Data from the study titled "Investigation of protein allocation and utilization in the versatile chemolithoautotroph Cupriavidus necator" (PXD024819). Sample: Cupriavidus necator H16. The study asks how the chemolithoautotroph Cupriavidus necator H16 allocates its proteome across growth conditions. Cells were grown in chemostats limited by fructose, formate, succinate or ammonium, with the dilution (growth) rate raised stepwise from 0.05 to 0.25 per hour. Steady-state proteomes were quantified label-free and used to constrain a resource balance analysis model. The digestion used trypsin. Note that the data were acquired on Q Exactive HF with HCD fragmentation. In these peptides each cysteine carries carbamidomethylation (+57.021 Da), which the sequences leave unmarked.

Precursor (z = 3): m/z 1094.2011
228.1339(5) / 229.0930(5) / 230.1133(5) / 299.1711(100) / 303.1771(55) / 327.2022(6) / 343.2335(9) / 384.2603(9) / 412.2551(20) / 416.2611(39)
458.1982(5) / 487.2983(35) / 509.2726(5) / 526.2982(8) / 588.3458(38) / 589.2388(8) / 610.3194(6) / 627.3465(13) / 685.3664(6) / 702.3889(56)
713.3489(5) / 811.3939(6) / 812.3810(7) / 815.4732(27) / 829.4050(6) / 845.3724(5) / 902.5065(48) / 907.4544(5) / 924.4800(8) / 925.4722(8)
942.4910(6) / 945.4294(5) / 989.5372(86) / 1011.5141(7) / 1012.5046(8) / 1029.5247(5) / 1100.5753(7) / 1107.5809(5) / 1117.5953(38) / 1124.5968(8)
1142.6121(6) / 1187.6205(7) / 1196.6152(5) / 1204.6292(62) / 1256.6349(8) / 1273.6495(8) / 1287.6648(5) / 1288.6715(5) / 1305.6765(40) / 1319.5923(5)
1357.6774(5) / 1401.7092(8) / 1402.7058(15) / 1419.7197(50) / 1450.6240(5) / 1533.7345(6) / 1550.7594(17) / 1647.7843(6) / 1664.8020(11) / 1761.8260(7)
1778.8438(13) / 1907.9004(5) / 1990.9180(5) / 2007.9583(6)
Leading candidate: AQVINTN(deam)SLSLMTQNNMNTSQSSLNTAIQR
How sure: fairly high
Chemical formula: C132H226N42O51S2
Calculated mass: 3279.5824 Da
Explained intensity: 90%
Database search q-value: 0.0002
Protein's organism: Cupriavidus necator
Observed mass: 3279.581 Da
Residues the ladder does not order: A1-V3, N7-S8, T13-Q14, Q29-R30
Peak identities:
ion	m/z
int QV	228.13
int NN	229.09
int TQ	230.11
b3	299.17
y2	303.18
int VIN	327.20
a4	384.26
b4	412.26
y3	416.26
int TQNN	458.20
y4	487.30
b5-NH3	509.27
b5	526.30
y5	588.35
b6-NH3	610.32
b6	627.35
y6-NH3	685.37
y6	702.39
b8-H2O	811.39
b8-NH3	812.38
y7	815.47
b8	829.41
y8	902.51
b9-H2O	924.48
b9	942.49
y9	989.54
b10-H2O	1011.51
b10	1029.52
y10-NH3	1100.58
y10	1117.60
b11-H2O	1124.60
b11	1142.61
y11	1204.63
b12	1273.65
y12-H2O	1287.66
y12-H2O iso1	1288.67
y12	1305.68
b13-NH3	1357.68
y13-H2O	1401.71
y13	1419.72
y14-NH3	1533.73
y14	1550.76
y15-NH3	1647.78
y15	1664.80
y16-NH3	1761.83
y16	1778.84
y18-NH3	1990.92
y18	2007.96